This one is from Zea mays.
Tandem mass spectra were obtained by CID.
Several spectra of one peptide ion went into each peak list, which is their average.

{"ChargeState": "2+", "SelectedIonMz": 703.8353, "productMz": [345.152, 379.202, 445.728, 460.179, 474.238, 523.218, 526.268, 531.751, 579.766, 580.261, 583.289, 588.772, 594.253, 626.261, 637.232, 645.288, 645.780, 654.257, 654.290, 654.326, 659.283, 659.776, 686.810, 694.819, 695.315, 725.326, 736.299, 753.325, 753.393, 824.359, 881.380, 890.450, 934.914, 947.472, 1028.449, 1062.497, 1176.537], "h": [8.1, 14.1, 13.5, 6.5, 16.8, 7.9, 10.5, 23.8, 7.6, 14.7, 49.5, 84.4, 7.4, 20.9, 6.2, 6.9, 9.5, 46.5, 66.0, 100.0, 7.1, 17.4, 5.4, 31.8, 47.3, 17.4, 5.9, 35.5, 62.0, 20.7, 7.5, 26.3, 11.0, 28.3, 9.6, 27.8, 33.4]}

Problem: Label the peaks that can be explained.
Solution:
379.202,y(3) +FGR
526.268,y(4) +F
583.289,y(5) +G
654.326,y(6) +A
753.393,y(7) +V
890.450,y(8) +H
445.728,y(8)²⁺
947.472,y(9) +G
474.238,y(9)²⁺
1062.497,y(10) +N[+0.9840]
531.751,y(10)²⁺
1176.537,y(11) +N
588.772,y(11)²⁺
654.290,y(12)²⁺ +M
345.152,b(3) +VMN
460.179,b(4) +N[+0.9840]
654.257,b(6) +GH
753.325,b(7) +V
824.359,b(8) +A
881.380,b(9) +G
1028.449,b(10) +F
580.261,y(11)-NH3²⁺
645.780,y(12)-NH3²⁺
637.232,b(6)-NH3
736.299,b(7)-NH3
626.261,a(6)
725.326,a(7)
694.819,p-H2O²⁺
695.315,p-NH3²⁺

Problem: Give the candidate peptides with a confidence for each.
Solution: VMNN[+0.9840]GHVAGFFGR
Chance of being right: 0.99
Next best: none found

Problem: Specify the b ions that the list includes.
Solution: b3, b4, b6, b7, b8, b9 and b10.

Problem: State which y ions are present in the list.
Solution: y3, y4, y5, y6, y7, y8, y9, y10, y11 and y12.

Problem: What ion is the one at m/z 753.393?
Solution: What appears at m/z 753.393 is y(7), namely the last 7 residues (VAGFFGR), charge 1+.